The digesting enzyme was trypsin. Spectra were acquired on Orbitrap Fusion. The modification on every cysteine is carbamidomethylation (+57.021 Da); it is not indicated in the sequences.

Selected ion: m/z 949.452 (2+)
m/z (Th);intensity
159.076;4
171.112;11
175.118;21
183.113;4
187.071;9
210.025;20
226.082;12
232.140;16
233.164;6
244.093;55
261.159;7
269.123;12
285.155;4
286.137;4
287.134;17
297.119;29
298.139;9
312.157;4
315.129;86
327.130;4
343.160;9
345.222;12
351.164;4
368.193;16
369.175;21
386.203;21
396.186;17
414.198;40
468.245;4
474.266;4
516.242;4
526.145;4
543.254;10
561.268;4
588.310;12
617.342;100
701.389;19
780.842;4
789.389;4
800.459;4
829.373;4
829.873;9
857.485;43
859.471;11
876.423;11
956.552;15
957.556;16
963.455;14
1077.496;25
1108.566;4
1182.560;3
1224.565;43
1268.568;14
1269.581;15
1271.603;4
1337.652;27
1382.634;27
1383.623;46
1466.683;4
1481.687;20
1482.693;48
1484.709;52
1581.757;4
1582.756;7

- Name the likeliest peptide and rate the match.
  ENAVFLFNSSGDPTLMR, fairly confident, 90%

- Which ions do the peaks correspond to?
  internal-AV (171.11); y1 (175.12); b2-H2O (226.08); internal-FL-CO (233.16); b2 (244.09); internal-FL (261.16); internal-NAV (285.16); a3 (287.13); b3-H2O (297.12); b3 (315.13); a4 (386.20); b4-H2O (396.19); b4 (414.20); b5-H2O (543.25); b5 (561.27); y5 (617.34); y7 (789.39); y8 (876.42); y9 (963.46); y10 (1077.50); y11 (1224.57); y12 (1337.65); y13 (1484.71)

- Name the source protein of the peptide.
  Beta sliding clamp (dnaN, Q5LWV3, Ruegeria pomeroyi), residues 340 to 356.

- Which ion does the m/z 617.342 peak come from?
  mz=617.342; ion=y5; description=the last 5 residues (PTLMR), charge 1+